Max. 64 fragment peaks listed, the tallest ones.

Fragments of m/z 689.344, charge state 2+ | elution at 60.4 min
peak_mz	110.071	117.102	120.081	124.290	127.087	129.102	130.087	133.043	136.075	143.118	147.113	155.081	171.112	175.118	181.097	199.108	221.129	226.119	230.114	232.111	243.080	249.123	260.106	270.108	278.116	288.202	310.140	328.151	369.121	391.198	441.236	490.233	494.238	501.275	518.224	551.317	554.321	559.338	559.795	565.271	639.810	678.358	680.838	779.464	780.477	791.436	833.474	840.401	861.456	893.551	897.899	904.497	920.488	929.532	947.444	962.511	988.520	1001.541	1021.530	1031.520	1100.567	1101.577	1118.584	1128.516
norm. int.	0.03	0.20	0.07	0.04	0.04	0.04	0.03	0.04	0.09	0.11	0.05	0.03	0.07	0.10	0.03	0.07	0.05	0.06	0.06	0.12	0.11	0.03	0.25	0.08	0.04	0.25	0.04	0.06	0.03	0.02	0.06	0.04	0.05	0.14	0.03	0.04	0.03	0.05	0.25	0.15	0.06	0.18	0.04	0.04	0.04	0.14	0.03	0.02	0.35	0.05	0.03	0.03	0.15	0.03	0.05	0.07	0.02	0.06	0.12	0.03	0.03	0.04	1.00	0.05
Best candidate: VC[+57.0215]PTEIIAFGDR [very high]
Explained intensity: 56%
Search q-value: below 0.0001
From protein: Peroxiredoxin-4 (PRDX4, Q13162)
Residues: 123-134
Peaks accounted for:
175.118,y1 +R
494.238,y4 +FGD
565.271,y5 +A
678.358,y6 +I
791.436,y7 +I
920.488,y8 +E
1021.530,y9 +T
1118.584,y10 +P
559.795,y10^2
639.810,y11^2 +C[+57.0215]
260.106,b2 +VC[+57.0215]
1031.520,b9
1100.567,y10-H2O
232.111,a2
680.838,precursor-NH3^2
171.112,int(PT-CO)
181.097,int(PT-H2O)
199.108,int(PT)
310.140,int(PTE-H2O)
328.151,int(PTE)
441.236,int(PTEI)
554.321,int(PTEII)
120.081,imm. F
133.043,imm. C(cam)
1101.577,y10-H2O M+1

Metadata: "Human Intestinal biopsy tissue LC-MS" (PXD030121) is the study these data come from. Organism(s): Homo sapiens. Sample conditions: material: colon biopsy tissue; clinical group: severe ulcerative colitis; treatment: none (no infliximab history). Digest: trypsin. The instrument was Orbitrap Exploris 480, and the fragmentation method was HCD.